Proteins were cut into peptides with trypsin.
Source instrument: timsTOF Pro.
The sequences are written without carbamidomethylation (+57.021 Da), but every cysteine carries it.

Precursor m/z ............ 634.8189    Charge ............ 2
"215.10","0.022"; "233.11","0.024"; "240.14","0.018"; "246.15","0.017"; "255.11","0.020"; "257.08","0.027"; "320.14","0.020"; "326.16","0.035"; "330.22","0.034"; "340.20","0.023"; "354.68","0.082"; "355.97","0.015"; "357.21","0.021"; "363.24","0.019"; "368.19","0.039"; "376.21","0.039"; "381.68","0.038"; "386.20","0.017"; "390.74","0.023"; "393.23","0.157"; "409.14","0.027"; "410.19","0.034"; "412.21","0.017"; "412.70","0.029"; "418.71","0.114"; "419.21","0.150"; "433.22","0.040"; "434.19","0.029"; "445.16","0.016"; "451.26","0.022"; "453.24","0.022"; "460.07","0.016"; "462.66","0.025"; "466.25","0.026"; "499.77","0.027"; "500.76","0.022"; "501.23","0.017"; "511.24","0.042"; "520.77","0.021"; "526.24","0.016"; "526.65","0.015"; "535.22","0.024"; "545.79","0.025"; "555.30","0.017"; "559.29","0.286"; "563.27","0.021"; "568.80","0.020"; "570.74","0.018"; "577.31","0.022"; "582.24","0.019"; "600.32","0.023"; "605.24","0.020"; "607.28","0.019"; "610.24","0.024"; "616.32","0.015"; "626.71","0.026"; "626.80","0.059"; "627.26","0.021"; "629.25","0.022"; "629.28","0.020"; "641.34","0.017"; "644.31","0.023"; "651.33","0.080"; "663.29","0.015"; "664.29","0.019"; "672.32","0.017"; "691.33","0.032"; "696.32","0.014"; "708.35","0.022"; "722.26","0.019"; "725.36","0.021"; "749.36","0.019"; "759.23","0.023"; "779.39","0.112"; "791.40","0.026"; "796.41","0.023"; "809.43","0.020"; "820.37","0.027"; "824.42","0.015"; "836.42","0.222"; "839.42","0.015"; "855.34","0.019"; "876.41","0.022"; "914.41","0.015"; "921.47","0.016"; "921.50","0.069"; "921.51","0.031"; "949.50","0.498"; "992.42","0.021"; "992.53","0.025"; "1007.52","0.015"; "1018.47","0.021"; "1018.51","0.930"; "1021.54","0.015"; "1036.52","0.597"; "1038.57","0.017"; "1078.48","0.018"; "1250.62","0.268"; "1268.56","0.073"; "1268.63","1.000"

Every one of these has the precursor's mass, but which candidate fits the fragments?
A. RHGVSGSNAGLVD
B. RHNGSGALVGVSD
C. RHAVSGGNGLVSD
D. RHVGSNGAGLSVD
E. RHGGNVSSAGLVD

RHVGSNGAGLSVD (D).

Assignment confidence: 99%
Marked peaks: {"233.11": "y2", "320.14": "y3", "433.22": "y4", "876.41": "y10", "393.23": "b3", "651.33": "b6", "326.16": "b6 2+", "708.35": "b7", "354.68": "b7 2+", "779.39": "b8", "836.42": "b9", "418.71": "b9 2+", "949.50": "b10", "1036.52": "b11", "215.10": "y2-H2O", "376.21": "b3-NH3", "691.33": "b7-NH3", "381.68": "b8-NH3 2+", "410.19": "b9-NH3 2+", "466.25": "b10-H2O 2+", "1018.51": "b11-H2O", "559.29": "b12-H2O 2+", "1268.63": "prec", "357.21": "internal GLSV"}